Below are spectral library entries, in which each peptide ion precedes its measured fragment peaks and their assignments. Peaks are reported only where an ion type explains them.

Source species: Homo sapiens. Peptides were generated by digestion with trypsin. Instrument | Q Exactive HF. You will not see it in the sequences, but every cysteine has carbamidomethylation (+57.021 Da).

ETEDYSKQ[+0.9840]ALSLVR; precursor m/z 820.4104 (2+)
136.076|43 (Y immonium)
158.094|11 (y1-NH3)
175.119|100 (y1)
213.087|22 (b2-H2O)
342.130|12 (b3-H2O)
457.158|20 (b4-H2O)
474.304|19 (y4)
583.338|15 (y10(2+))
587.391|15 (y5)
640.845|14 (y11(2+))
658.425|36 (y6)
705.371|15 (y12(2+))
755.890|17 (y13(2+))
787.469|59 (y7)
811.420|71 (p-H2O(2+))
915.567|38 (y8)
1002.596|72 (y9)
1165.666|27 (y10)
1280.679|21 (y11)
1409.730|12 (y12)
Estimated probability: 99%

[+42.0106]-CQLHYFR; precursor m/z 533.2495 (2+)
110.071|55 (H immonium)
112.087|6 (R-NH3 immonium)
120.081|47 (F immonium)
133.043|8 (C(cam) immonium)
136.076|64 (Y immonium)
158.092|11 (y1-NH3)
175.054|43 (a1)
175.119|75 (y1)
251.150|12 (internal LH)
273.134|6 (internal HY-CO)
301.130|12 (internal HY)
311.658|28 (y4(2+))
313.096|18 (b2-H2O)
322.188|28 (y2)
331.107|30 (b2)
414.214|7 (internal LHY)
423.717|16 (y6-NH3(2+))
444.187|6 (b3)
468.220|7 (y3-NH3)
485.251|66 (y3)
524.244|8 (p-H2O(2+))
524.744|10 (p-H2O(2+) isotope)
581.248|8 (b4)
605.283|9 (y4-NH3)
622.310|100 (y4)
735.394|85 (y5)
846.426|17 (y6-NH3)
863.454|21 (y6)
Estimated probability: 90%

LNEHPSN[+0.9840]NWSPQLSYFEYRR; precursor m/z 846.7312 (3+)
110.071|45 (H immonium)
120.081|8 (F immonium)
136.076|12 (Y immonium)
175.119|21 (y1)
228.134|9 (b2)
381.150|6 (internal NEH)
449.214|7 (internal EYR)
679.847|10 (y10(2+))
723.362|5 (y11(2+))
816.406|9 (y12(2+))
864.920|6 (y13-NH3(2+))
873.424|59 (y13(2+))
930.939|27 (y14(2+))
974.458|15 (y15(2+))
1003.469|6 (y7-NH3)
1013.980|9 (y16-H2O(2+))
1014.470|13 (y16-NH3(2+))
1022.982|100 (y16(2+))
1133.563|38 (y8)
1341.650|6 (y10-NH3)
Estimated probability: 98%